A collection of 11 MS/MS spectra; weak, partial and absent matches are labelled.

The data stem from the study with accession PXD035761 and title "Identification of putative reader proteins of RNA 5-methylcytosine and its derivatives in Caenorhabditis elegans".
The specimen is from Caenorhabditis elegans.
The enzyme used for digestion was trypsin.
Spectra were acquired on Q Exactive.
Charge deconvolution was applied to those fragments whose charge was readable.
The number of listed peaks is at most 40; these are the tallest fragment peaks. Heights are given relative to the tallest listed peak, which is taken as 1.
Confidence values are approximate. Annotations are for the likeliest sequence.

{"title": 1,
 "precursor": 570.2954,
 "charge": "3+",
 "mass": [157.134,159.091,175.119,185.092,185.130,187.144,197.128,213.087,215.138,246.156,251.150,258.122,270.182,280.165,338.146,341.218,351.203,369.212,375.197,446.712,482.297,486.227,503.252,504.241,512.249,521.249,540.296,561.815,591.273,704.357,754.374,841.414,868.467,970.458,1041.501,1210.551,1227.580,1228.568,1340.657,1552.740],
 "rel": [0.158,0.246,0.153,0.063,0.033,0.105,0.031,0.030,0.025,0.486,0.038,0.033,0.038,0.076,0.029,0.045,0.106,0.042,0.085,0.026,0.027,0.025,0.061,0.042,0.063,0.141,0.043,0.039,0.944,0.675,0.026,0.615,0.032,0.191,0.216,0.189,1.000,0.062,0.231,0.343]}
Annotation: y1 (175.12), y2 (246.16), y3 (375.20), y4 (504.24), y5 (591.27), y6 (704.36), y7 (841.41), y8 (970.46), y9 (1041.50), y9++ (521.25), y10 (1227.58), y11 (1340.66), b2 (185.13), b4 (369.21), b5 (482.30), y4-H2O (486.23), y9-H2O++ (512.25), y10-NH3 (1210.55), b4-H2O (351.20), a2 (157.13), a4 (341.22), internal T[Dehydrated]T (185.09), internal TI-CO (187.14), internal LT[Dehydrated] (197.13), internal TI (215.14), internal HL (251.15), internal WA (258.12), internal AEH (338.15), Imm-W (159.09)
Proposed peptide: ALT[Dehydrated]TIWAEHLSEEAR
ID confidence: 0.45
Other candidates: ALTT[Dehydrated]IWAEHLSEEAR (prob. 0.45)
From protein: Large ribosomal subunit protein uL3 (rpl-3, P50880) | Position in protein: 101-115 | Taxon: Caenorhabditis elegans | Precursor neutral mass: 1707.864 Da

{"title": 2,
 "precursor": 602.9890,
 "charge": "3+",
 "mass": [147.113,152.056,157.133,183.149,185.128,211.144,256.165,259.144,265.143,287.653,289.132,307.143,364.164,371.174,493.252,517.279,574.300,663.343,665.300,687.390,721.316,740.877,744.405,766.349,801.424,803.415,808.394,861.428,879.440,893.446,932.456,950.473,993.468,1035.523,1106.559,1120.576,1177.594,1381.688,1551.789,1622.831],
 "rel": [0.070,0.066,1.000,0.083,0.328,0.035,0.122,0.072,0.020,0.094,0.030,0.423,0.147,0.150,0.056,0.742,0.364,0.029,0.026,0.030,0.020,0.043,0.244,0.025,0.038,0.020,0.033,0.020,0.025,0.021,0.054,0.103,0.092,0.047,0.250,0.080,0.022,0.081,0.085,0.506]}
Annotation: y1 (147.11), y2 (307.14), y4 (517.28), y4++ (259.14), y6 (687.39), y7 (744.41), y13 (1381.69), y14++ (740.88), y15 (1551.79), y16 (1622.83), b2 (185.13), b3 (256.17), b10 (950.47), b12 (1120.58), b13 (1177.59), y2-H2O (289.13), b10-H2O (932.46), a2 (157.13), internal IP-CO (183.15), internal IP (211.14), internal PIC[Carbamidomethyl] (371.17)
Proposed peptide: AIAAVGH[Carbamidomethyl]GDTIGGIPIC[Carbamidomethyl]K
ID confidence: 0.65
Precursor neutral mass: 1805.945 Da

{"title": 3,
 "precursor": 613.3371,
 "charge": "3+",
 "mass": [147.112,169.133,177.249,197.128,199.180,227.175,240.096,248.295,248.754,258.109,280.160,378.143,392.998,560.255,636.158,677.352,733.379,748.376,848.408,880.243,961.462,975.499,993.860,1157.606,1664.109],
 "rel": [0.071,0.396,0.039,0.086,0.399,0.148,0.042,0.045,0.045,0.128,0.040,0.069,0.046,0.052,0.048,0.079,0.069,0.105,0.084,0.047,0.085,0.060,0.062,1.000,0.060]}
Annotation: y1 (147.11), y6 (733.38), y7 (848.41), y10 (1157.61), b2 (227.18), a2 (199.18), internal PV-CO (169.13), internal PV (197.13), internal EQ (258.11)
Proposed peptide: IIEQPVPVIDEEEAKK isolated at M+1
ID confidence: 0.90
Molecular formula: C82H137N19O28 | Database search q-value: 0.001 | From protein: Mediator of RNA polymerase II transcription subunit 12 (dpy-22, Q20497) | Position in protein: 2196-2211 | Taxon: Caenorhabditis elegans | Precursor neutral mass: 1836.989 Da (M+1 peak) | Residues the ladder does not order: E3-V6, P7-I9, E11-K15

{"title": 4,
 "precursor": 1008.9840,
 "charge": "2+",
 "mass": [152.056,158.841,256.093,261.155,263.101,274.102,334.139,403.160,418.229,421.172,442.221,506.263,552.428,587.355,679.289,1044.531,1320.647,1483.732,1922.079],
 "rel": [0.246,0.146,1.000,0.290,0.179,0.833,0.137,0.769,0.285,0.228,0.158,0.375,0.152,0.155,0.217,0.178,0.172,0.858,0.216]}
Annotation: y2 (261.16), y5 (587.36), y10 (1044.53), y12 (1320.65), y13 (1483.73), b3 (274.10), b4 (421.17), b3-H2O (256.09), b4-H2O (403.16)
Proposed peptide: DGTFIYFEDN[Deamidated]AGVIVNNK
ID confidence: 0.70
Other candidates: DGTFIYFEDNAGVIVN[Deamidated]NK (prob. 0.10)
From protein: Large ribosomal subunit protein uL14 (rpl-23, P48158) | Position in protein: 92-109 | Taxon: Caenorhabditis elegans | Precursor neutral mass: 2015.953 Da

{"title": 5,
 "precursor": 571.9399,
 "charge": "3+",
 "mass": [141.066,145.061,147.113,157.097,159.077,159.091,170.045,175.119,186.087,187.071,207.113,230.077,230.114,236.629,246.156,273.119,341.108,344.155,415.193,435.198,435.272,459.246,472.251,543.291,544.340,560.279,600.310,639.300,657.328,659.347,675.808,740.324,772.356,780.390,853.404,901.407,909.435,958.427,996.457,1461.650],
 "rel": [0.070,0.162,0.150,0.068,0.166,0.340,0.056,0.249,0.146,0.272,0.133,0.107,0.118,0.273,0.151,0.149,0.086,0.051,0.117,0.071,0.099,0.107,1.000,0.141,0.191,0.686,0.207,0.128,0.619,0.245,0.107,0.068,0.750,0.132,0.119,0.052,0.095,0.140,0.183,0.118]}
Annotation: y1 (175.12), y4 (472.25), y4++ (236.63), y5 (543.29), y6 (600.31), y8 (772.36), y9 (901.41), y10 (958.43), b2 (230.11), b3 (344.16), b4 (415.19), b6 (657.33), b6-H2O (639.30), internal VG (157.10), internal GE-CO (159.08), internal NA (186.09), internal GE (187.07), internal N[Deamidated]GG (230.08)
Proposed peptide: TQNALEVGEN[Deamidated]GGAPAER
ID confidence: 0.99
Molecular formula: C69H112N22O29 | Mass error: +0.8 ppm | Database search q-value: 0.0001 | From protein: RNA helicase (ddx-27, Q95XM9) | Position in protein: 564-580 | Taxon: Caenorhabditis elegans | Precursor neutral mass: 1712.798 Da | Residues the ladder does not order: T1-Q2, L5-E6, N10-G11, P14-E16

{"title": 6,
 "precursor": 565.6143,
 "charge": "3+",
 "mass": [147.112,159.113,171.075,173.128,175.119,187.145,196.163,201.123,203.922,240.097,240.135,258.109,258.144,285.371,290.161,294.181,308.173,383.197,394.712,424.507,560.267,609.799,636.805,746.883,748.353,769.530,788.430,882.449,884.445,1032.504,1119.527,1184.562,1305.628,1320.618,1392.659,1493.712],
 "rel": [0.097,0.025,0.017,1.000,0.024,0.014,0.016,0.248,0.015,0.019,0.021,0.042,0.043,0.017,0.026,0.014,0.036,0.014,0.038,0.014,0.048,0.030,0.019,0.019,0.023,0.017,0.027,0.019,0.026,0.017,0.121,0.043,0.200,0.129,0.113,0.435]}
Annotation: y1 (147.11), y6 (788.43), y6++ (394.71), y8 (1032.50), y9 (1119.53), y9++ (560.27), y10++ (609.80), y11 (1305.63), y12 (1392.66), y13 (1493.71), b2 (201.12), y2-H2O (258.14), a2 (173.13)
Proposed peptide: SLTSSVSEDQREVEK isolated at M+1
ID confidence: 0.99
Molecular formula: C68H116N20O30 | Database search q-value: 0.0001 | From protein: Exocyst complex component 4 (sec-8, Q9XWS2) | Position in protein: 39-53 | Taxon: Caenorhabditis elegans | Precursor neutral mass: 1693.821 Da (M+1 peak) | Residues the ladder does not order: S1-L2, E8-D9, Q10-E14

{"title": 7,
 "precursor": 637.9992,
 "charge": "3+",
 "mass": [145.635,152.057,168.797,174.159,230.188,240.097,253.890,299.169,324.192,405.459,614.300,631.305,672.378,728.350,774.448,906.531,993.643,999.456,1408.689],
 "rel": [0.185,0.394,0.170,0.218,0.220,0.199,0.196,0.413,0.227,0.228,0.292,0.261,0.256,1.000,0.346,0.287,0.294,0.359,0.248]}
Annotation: y6 (672.38), b5 (614.30), b6 (728.35), b9 (999.46), internal LQG (299.17)
Proposed peptide: RN[Deamidated]GWVNVGDLQGAIHFK
ID confidence: 0.80
Precursor neutral mass: 1910.976 Da

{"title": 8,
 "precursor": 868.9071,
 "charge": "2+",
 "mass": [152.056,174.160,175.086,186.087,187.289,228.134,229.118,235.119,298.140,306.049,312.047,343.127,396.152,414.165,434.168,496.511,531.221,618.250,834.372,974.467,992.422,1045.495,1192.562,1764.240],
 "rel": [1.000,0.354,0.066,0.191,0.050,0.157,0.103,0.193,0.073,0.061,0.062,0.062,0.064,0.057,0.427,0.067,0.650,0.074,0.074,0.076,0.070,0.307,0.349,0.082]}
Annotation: y3 (434.17), y4 (531.22), y5 (618.25), y9 (974.47), y10 (1045.50), y11 (1192.56), b2 (229.12), b3-H2O (298.14), internal PH (235.12)
Proposed peptide: LDSASAFAGSVISPHYD
ID confidence: 0.90
Molecular formula: C77H113N19O27 | Mass error: -3.3 ppm | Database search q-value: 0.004 | From protein: Pyruvate carboxylase 1 (pyc-1, O17732) | Position in protein: 402-418 | Taxon: Caenorhabditis elegans | Precursor neutral mass: 1735.800 Da | Cleavage: one end was not made by the enzyme | Residues the ladder does not order: L1-D2, S3-A6, G9-I12, H15-D17

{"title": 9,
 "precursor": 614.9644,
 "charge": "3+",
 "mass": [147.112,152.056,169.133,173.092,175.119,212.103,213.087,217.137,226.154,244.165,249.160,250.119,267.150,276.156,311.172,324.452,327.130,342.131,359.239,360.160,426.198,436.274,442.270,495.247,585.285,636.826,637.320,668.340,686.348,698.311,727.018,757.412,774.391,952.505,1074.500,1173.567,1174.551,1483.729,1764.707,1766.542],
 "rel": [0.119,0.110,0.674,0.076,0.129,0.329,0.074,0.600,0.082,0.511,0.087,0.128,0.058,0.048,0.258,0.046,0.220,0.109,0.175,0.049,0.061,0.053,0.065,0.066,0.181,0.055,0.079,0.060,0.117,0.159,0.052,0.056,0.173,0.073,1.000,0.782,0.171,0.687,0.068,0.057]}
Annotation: y1 (175.12), y3 (359.24), y5 (637.32), y6 (774.39), y9 (1074.50), y10 (1173.57), y11++ (636.83), y13 (1483.73), y13+++ (495.25), b3 (360.16), a2 (217.14), internal PN (212.10), internal DP (213.09), internal PNV (311.17), internal DPN (327.13), internal DPNV (426.20)
Proposed peptide: IMDPNVVGQN[Deamidated]HYDIAR
ID confidence: 0.60
Other candidates: IMDPNVVGQ[Deamidated]NHYDIAR (prob. 0.40)
From protein: ATP synthase subunit beta, mitochondrial (atp-2, P46561) | Position in protein: 416-431 | Taxon: Caenorhabditis elegans | Precursor neutral mass: 1841.871 Da

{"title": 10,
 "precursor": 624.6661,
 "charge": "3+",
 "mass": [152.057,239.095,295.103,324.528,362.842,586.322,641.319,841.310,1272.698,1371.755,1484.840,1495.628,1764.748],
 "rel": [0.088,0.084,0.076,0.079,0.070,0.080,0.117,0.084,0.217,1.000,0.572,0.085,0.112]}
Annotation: y9++ (586.32), y10 (1272.70), y11 (1371.76), y12 (1484.84)
Proposed peptide: N[Deamidated]GSQIVTEELELLNRR
ID confidence: 0.70
Precursor neutral mass: 1870.976 Da

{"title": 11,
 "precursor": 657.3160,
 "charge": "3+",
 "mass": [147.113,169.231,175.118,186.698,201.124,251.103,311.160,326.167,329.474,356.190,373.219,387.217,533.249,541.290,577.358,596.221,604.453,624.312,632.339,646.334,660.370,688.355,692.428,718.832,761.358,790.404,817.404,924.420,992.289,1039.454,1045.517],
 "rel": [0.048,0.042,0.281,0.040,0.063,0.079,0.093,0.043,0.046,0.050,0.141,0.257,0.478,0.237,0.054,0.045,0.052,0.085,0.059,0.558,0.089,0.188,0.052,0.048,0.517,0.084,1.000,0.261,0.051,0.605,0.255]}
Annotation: y1 (175.12), y3 (373.22), y4 (533.25), y5 (646.33), y6 (761.36), y7 (924.42), y8 (1039.45), b3 (387.22), b5 (541.29), b6 (688.36), b7 (817.40), b9 (1045.52), y3-NH3 (356.19)
Proposed peptide: RVMPGFEIDYDIC[Carbamidomethyl]PTR isolated at M+1
ID confidence: 0.99
Molecular formula: C86H133N23O26S2 | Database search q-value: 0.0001 | From protein: L-threonine 3-dehydrogenase, mitochondrial (CELE_F08F3.4, Q22945) | Position in protein: 290-305 | Taxon: Caenorhabditis elegans | Precursor neutral mass: 1968.926 Da (M+1 peak) | Residues the ladder does not order: R1-M3, P4-G5, P14-T15